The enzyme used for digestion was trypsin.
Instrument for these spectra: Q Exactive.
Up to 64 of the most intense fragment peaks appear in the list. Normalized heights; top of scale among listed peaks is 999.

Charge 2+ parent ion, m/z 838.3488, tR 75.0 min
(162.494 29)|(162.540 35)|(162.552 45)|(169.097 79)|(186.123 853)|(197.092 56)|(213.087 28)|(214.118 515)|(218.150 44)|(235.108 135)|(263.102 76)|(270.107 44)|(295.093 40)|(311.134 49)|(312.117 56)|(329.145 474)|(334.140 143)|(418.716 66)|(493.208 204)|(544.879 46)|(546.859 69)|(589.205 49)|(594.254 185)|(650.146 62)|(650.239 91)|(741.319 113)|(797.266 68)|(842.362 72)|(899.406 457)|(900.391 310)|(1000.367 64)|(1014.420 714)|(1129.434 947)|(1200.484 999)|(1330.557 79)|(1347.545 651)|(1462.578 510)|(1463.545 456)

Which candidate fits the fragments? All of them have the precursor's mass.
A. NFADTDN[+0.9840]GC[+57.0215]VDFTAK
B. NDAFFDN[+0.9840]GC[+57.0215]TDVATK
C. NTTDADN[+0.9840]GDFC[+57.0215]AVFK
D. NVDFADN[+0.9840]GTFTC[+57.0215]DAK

NVDFADN[+0.9840]GTFTC[+57.0215]DAK (D).

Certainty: 95%
Assigned peaks:
ion	m/z
y2	218.150
y4	493.208
y5	594.254
y6	741.319
y7	842.362
y8	899.406
y9	1014.420
y10	1129.434
y11	1200.484
y12	1347.545
y13	1462.578
b2	214.118
b3	329.145
b2-17	197.092
b3-18	311.134
b3-17	312.117
a2	186.123
int DF-28	235.108
int DF	263.102
int DFA	334.140